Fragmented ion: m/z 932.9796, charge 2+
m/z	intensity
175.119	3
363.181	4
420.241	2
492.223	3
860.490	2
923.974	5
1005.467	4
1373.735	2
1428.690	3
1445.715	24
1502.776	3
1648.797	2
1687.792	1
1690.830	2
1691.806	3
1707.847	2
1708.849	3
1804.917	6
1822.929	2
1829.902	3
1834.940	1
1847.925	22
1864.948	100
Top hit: [TMTpro]-DNGIRPSSLEEMGR (0.90)
Calculated monoisotopic mass: 1863.9434 Da; Mass error: +0.7 ppm; Matched intensity: 78%; Bond coverage: 5 of 13; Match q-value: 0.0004; Protein: Trifunctional enzyme subunit beta, mitochondrial (HADHB, A0A9F2QAJ6); Residues: 277-290; Taxon: Python bivittatus; Order not shown by the fragments: N2-R5, P6-E10, M12-G13
Fragment annotation: 175.119 = y1 | 363.181 = y3 | 420.241 = b1 | 492.223 = y4 | 860.490 = b5 | 923.974 = p-H2O++ | 1005.467 = y9 | 1373.735 = b10 | 1428.690 = y13-NH3 | 1445.715 = y13 | 1502.776 = b11 | 1690.830 = b13 | 1864.948 = p

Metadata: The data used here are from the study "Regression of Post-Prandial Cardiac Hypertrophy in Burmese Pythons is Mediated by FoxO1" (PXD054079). The sample derives from Python bivittatus. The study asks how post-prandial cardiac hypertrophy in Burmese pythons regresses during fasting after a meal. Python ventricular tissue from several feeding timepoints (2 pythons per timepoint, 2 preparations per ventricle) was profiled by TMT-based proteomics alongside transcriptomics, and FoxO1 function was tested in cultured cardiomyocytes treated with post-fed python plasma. Recorded for this sample: material: heart ventricle tissue; mixed: pooled feeding timepoints (TMT multiplex). The peptides come from proteins digested with trypsin. Instrument used: Q Exactive HF-X. The software merged each recognised isotope cluster into one peak at charge 1.